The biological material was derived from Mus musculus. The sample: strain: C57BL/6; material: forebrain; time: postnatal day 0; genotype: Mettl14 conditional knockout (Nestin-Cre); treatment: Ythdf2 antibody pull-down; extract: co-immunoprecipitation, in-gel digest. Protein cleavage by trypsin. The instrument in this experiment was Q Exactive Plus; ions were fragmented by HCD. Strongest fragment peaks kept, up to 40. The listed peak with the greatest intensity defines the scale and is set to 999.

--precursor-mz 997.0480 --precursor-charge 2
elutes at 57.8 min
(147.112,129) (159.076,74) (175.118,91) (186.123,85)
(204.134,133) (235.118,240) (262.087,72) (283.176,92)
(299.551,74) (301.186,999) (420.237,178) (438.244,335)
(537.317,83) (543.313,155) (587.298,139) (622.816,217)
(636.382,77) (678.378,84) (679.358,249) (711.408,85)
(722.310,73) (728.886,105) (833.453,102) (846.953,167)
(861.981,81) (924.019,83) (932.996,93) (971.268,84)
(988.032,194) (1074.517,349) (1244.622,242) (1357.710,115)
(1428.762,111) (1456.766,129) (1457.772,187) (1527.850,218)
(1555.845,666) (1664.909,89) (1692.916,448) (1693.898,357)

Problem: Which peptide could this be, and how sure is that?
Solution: GVDRTPYLGDVAIVVHPGK
How sure: 99%
Not ruled out: none

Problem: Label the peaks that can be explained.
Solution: 147.112: y1; 186.123: y2-H2O; 204.134: y2; 235.118: int(HP); 283.176: y3-H2O; 301.186: y3; 420.237: y4-H2O; 438.244: y4; 537.317: y5; 587.298: b11++; 622.816: b12++; 636.382: y6; 679.358: b13++; 728.886: b14++; 846.953: b16++; 988.032: parent-H2O++; 1074.517: b10; 1244.622: b12; 1357.710: b13; 1456.766: b14; 1457.772: b14 M+1; 1527.850: a15; 1555.845: b15; 1664.909: a16; 1692.916: b16